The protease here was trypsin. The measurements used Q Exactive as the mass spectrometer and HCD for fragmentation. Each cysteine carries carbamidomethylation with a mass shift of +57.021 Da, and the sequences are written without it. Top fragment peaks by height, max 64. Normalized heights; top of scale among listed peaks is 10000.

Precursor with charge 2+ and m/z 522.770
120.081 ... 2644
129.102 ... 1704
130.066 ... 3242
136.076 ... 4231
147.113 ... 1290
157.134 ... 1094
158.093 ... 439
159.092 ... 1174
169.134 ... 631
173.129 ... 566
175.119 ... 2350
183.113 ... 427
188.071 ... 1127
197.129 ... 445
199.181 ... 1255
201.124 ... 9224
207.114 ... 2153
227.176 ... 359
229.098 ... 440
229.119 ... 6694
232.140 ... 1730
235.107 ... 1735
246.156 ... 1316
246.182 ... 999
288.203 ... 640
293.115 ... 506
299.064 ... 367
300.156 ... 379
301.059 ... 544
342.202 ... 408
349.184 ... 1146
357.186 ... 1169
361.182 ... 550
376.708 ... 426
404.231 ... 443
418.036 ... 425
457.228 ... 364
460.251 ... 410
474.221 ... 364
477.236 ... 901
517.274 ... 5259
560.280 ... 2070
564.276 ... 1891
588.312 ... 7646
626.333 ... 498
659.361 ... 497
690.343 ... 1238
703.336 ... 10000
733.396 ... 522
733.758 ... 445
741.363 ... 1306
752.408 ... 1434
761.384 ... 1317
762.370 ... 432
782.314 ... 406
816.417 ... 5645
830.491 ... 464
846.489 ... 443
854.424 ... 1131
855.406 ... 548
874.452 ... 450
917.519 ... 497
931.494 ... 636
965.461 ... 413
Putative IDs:
1. DLLDAGVEGR 99%
Modifications: none; Elemental formula: C43H73N13O17; Calculated mass: 1043.5247 Da; Bond coverage: 8 of 9; Observed mass: 1043.525 Da; Stretches of unproven order: D1-L2
Fragment matches:
120.081 ... 2644 n/a
129.102 ... 1704 n/a
130.066 ... 3242 n/a
136.076 ... 4231 n/a
147.113 ... 1290 n/a
157.134 ... 1094 n/a
158.093 ... 439 y1-NH3
159.092 ... 1174 n/a
169.134 ... 631 n/a
173.129 ... 566 n/a
175.119 ... 2350 y1
183.113 ... 427 n/a
188.071 ... 1127 n/a
197.129 ... 445 n/a
199.181 ... 1255 LL-CO internal
201.124 ... 9224 a2
207.114 ... 2153 n/a
227.176 ... 359 LL internal
229.098 ... 440 n/a
229.119 ... 6694 b2
232.140 ... 1730 y2
235.107 ... 1735 n/a
246.156 ... 1316 n/a
246.182 ... 999 n/a
288.203 ... 640 n/a
293.115 ... 506 n/a
299.064 ... 367 n/a
300.156 ... 379 LDA internal
301.059 ... 544 n/a
342.202 ... 408 b3
349.184 ... 1146 n/a
357.186 ... 1169 n/a
361.182 ... 550 y3
376.708 ... 426 n/a
404.231 ... 443 n/a
418.036 ... 425 n/a
457.228 ... 364 b4
460.251 ... 410 y4
474.221 ... 364 n/a
477.236 ... 901 n/a
517.274 ... 5259 y5
560.280 ... 2070 n/a
564.276 ... 1891 n/a
588.312 ... 7646 y6
626.333 ... 498 n/a
659.361 ... 497 n/a
690.343 ... 1238 n/a
703.336 ... 10000 y7
733.396 ... 522 n/a
733.758 ... 445 n/a
741.363 ... 1306 n/a
752.408 ... 1434 n/a
761.384 ... 1317 n/a
762.370 ... 432 n/a
782.314 ... 406 n/a
816.417 ... 5645 y8
830.491 ... 464 n/a
846.489 ... 443 n/a
854.424 ... 1131 n/a
855.406 ... 548 n/a
874.452 ... 450 n/a
917.519 ... 497 n/a
931.494 ... 636 n/a
965.461 ... 413 n/a